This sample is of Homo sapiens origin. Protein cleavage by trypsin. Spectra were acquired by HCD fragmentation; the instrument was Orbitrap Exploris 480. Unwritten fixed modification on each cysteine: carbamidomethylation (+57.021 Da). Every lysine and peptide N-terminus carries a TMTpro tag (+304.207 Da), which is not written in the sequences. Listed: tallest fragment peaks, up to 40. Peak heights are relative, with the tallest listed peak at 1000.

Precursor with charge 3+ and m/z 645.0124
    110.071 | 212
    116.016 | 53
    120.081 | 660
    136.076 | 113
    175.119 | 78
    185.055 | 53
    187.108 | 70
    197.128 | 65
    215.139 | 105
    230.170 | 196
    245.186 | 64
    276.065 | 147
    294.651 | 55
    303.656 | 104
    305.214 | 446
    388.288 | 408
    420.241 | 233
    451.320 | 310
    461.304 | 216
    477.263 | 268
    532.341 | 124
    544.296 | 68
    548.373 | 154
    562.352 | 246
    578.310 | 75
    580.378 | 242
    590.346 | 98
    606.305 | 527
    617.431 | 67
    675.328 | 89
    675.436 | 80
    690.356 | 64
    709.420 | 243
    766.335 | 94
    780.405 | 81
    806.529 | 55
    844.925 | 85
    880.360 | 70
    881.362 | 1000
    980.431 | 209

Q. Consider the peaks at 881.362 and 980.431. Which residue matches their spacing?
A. The peaks are 99.069 apart, matching valine (V) with residue mass 99.068.

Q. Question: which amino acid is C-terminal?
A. L/I (leucine or isoleucine).

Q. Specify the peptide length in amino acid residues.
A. The peptide has 11 residues.

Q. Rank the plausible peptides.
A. DGECDVFKEIL - high

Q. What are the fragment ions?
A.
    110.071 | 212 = unknown
    116.016 | 53 = unknown
    120.081 | 660 = Imm-F
    136.076 | 113 = unknown
    175.119 | 78 = unknown
    185.055 | 53 = unknown
    187.108 | 70 = unknown
    197.128 | 65 = unknown
    215.139 | 105 = unknown
    230.170 | 196 = unknown
    245.186 | 64 = y2
    276.065 | 147 = int. CD
    294.651 | 55 = unknown
    303.656 | 104 = unknown
    305.214 | 446 = intact tag
    388.288 | 408 = unknown
    420.241 | 233 = b1
    451.320 | 310 = unknown
    461.304 | 216 = unknown
    477.263 | 268 = b2
    532.341 | 124 = unknown
    544.296 | 68 = unknown
    548.373 | 154 = unknown
    562.352 | 246 = int. KE
    578.310 | 75 = a3
    580.378 | 242 = int. FK
    590.346 | 98 = unknown
    606.305 | 527 = b3
    617.431 | 67 = unknown
    675.328 | 89 = unknown
    675.436 | 80 = int. KEI
    690.356 | 64 = unknown
    709.420 | 243 = int. FKE
    766.335 | 94 = b4
    780.405 | 81 = b8++
    806.529 | 55 = y4
    844.925 | 85 = b9++
    880.360 | 70 = unknown
    881.362 | 1000 = b5
    980.431 | 209 = b6

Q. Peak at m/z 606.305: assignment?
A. For m/z 606.305, the assignment is b3: the first 3 residues (DGE), charge 1+.